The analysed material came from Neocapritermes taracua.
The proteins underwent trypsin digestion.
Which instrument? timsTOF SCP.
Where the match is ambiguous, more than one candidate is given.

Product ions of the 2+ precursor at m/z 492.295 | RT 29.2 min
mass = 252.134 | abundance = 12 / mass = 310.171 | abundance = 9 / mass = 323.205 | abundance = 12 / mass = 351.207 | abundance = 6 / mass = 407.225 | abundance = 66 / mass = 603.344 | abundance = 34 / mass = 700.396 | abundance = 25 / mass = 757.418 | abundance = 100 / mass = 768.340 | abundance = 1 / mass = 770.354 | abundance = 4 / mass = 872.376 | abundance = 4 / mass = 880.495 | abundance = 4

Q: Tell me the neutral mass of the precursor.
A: The m/z less the proton mass (1.00728), all multiplied by 2, is 982.575 Da.

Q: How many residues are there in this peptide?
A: It contains 9 residues.

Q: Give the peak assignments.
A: [(310.171, "y2"), (407.225, "y3"), (603.344, "y5"), (700.396, "y6"), (757.418, "y7"), (252.134, "internal-GPP")]

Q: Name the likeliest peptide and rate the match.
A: LIGPPVPYK (confidence 99%)

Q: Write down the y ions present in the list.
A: y2, y3, y5, y6 and y7.

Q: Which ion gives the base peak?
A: Ion: y7. m/z: 757.418. Corresponds to the last 7 residues (GPPVPYK), charge 1+.